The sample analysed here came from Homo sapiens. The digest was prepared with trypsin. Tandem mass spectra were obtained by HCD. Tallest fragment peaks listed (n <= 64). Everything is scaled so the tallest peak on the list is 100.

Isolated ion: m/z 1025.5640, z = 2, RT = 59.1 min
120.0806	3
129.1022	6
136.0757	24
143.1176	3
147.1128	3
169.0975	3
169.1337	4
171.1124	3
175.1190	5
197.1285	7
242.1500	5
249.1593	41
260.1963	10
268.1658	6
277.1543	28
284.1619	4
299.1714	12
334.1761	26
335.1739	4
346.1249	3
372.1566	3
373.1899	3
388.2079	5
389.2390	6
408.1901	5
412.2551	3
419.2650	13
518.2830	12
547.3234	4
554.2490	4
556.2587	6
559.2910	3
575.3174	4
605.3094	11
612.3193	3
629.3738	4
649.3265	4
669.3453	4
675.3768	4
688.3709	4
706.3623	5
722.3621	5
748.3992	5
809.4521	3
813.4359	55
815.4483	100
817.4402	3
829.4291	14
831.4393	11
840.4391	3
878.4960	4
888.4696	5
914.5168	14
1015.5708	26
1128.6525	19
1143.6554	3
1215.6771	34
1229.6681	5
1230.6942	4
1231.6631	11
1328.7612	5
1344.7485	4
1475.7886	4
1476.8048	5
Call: YLGLQM[Oxidation]LSLTVPLSEELK [very strong]
Molecular formula: C93H156N20O29S
Bond coverage: 14 of 17
Source protein: Serine protease HTRA4 (HTRA4, P83105)
Protein's organism: Homo sapiens
Measured neutral mass: 2049.113 Da
Interpreted peaks:
120.0806	3 ?
129.1022	6 y1-H2O
136.0757	24 imm Y
143.1176	3 internal-LG-CO
147.1128	3 y1
169.0975	3 ?
169.1337	4 internal-VP-CO
171.1124	3 internal-LG
175.1190	5 ?
197.1285	7 internal-VP
242.1500	5 internal-LQ
249.1593	41 a2
260.1963	10 y2
268.1658	6 ?
277.1543	28 b2
284.1619	4 ?
299.1714	12 internal-GLQ
334.1761	26 b3
335.1739	4 ?
346.1249	3 internal-SEE
372.1566	3 ?
373.1899	3 ?
388.2079	5 ?
389.2390	6 y3
408.1901	5 ?
412.2551	3 internal-LGLQ
419.2650	13 ?
518.2830	12 y4
547.3234	4 a5
554.2490	4 ?
556.2587	6 internal-PLSEE
559.2910	3 ?
575.3174	4 b5
605.3094	11 y5
612.3193	3 ?
629.3738	4 ?
649.3265	4 ?
669.3453	4 internal-PLSEEL
675.3768	4 ?
688.3709	4 ?
706.3623	5 ?
722.3621	5 b6
748.3992	5 ?
809.4521	3 ?
813.4359	55 ?
815.4483	100 y7
817.4402	3 ?
829.4291	14 ?
831.4393	11 ?
840.4391	3 ?
878.4960	4 ?
888.4696	5 ?
914.5168	14 y8
1015.5708	26 y9
1128.6525	19 y10
1143.6554	3 ?
1215.6771	34 y11
1229.6681	5 ?
1230.6942	4 ?
1231.6631	11 ?
1328.7612	5 y12
1344.7485	4 ?
1475.7886	4 y13
1476.8048	5 ?